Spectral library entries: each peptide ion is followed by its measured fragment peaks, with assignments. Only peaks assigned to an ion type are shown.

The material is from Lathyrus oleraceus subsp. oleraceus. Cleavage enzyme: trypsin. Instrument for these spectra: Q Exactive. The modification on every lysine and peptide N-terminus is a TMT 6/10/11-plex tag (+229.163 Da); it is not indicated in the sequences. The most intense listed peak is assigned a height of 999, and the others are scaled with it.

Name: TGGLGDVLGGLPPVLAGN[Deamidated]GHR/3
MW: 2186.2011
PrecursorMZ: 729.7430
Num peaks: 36
110.071 152 imm. H
158.092 50 y1-NH3
167.118 39 internal PP-CO
169.134 240 internal PV-CO
171.113 72 internal GL
175.119 318 y1
195.087 98 internal GH
195.113 51 internal PP
197.128 221 internal PV
228.134 53 internal GGL
230.170 318 tag ion
294.181 121 internal PPV
310.212 70 internal PVL
331.218 70 b1
352.173 59 y3-NH3
369.199 999 y3
388.239 47 b2
407.265 104 internal LPPV
445.261 197 b3
466.214 58 y4-H2O
484.226 99 y4
530.350 103 a4
541.248 145 y5
558.344 190 b4
612.283 197 y6
615.366 109 b5
725.369 392 y7
801.468 96 a7
824.436 125 y8
829.462 835 b7
921.488 436 y9
942.551 127 b8
999.566 257 b9
1018.544 738 y10
1028.591 63 a10
1056.591 655 b10
Probability: 0.99